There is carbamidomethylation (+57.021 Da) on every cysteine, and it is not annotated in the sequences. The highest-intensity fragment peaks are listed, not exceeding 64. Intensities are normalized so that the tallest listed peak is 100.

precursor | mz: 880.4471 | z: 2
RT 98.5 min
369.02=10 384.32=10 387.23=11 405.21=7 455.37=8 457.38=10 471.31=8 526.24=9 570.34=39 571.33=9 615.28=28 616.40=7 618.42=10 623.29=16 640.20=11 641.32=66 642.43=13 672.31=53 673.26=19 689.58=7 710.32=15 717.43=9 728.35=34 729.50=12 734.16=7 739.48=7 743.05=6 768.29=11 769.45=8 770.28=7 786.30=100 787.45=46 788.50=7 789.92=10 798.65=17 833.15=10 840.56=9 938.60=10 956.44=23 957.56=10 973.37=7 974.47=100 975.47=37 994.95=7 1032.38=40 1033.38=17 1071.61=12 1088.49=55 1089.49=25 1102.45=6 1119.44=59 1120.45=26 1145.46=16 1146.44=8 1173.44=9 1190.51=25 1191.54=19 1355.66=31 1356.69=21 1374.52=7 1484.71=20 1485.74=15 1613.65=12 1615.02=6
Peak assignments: 405.21 is y3; 615.28 is y5; 672.31 is y6; 786.30 is y7; 1032.38 is y9; 1119.44 is y10; 1190.51 is y11; 1374.52 is y13; 457.38 is b5; 570.34 is b6; 641.32 is b7; 728.35 is b8; 974.47 is b10; 1088.49 is b11; 1145.46 is b12; 1355.66 is b14; 1484.71 is b15; 1613.65 is b16; 768.29 is y7-H2O; 1102.45 is y10-NH3; 1173.44 is y11-NH3; 369.02 is b4-NH3; 623.29 is b7-H2O; 710.32 is b8-H2O; 956.44 is b10-H2O; 571.33 is b6 isotope; 616.40 is y5 isotope; 642.43 is b7 isotope; 673.26 is y6 isotope; 729.50 is b8 isotope; 787.45 is y7 isotope; 957.56 is b10-H2O isotope; 975.47 is b10 isotope; 1033.38 is y9 isotope; 1089.49 is b11 isotope; 1120.45 is y10 isotope; 1146.44 is b12 isotope; 1191.54 is y11 isotope; 1356.69 is b14 isotope
Best hit: DAAKALASFVNGPIEEQ
Chance of being right: 0.99
Mods: none | Chemical formula: C77H122N20O27 | Calculated monoisotopic mass: 1758.8788 Da | Mass error: +0.5 ppm | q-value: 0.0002 | Source protein: Elongation factor 3 (tef3, O94489) | Taxon: Schizosaccharomyces pombe | Measured neutral mass: 1758.880 Da

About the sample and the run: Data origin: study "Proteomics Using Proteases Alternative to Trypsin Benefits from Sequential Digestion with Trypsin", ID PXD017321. Biological source: Schizosaccharomyces pombe OY26. Conditions of this sample: strain: oy26; material: whole cell lysate; extract: in-gel digest with AspN. Peptides were produced with Asp-N as the protease. Fragmentation was carried out by CID, with LTQ Orbitrap Elite as the instrument. The fragment scans are low resolution (about ±0.5 m/z).